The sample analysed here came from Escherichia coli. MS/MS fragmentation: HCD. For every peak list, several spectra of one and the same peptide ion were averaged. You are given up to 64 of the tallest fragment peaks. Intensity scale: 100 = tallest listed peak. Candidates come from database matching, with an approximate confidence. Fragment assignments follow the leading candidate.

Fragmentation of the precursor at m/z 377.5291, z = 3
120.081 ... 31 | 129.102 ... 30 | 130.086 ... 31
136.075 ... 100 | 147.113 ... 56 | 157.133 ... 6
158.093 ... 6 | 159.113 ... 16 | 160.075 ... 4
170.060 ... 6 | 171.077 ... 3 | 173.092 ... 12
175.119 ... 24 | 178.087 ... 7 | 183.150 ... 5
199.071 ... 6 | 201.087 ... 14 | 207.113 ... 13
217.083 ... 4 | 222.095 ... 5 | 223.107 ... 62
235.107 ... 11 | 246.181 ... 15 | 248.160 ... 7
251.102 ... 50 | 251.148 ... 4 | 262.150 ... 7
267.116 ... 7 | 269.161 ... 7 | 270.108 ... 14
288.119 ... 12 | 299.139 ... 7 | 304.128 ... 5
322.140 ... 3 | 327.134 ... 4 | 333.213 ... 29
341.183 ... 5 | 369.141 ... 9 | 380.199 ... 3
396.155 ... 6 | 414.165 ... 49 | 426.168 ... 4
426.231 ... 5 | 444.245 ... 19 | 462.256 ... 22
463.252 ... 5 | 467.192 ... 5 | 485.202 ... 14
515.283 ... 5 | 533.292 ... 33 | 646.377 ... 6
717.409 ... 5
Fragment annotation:
129.102 y1-H2O
130.086 y1-NH3
136.075 immonium Y
147.113 y1
173.092 internal AE-CO
199.071 internal ES-H2O
201.087 internal AE
207.113 internal YA-CO
217.083 internal ES
223.107 a2
235.107 internal YA
246.181 y2
251.102 b2
270.108 internal AES-H2O
288.119 internal AES
299.139 internal YY-CO
327.134 internal YY
333.213 y3
396.155 b3-H2O
414.165 b3
444.245 y4-H2O
462.256 y4
463.252 y4 isotope
467.192 b4-H2O
485.202 b4
515.283 y5-H2O
533.292 y5
646.377 y6
717.409 y7
Peptide: SYYALAESVK (0.99)
Mods: none
Molecular formula: C52H79N11O17
Monoisotopic mass: 1129.5655 Da
Intensity explained: 78%
From protein: Tryptophanase (tnaA, P0A853)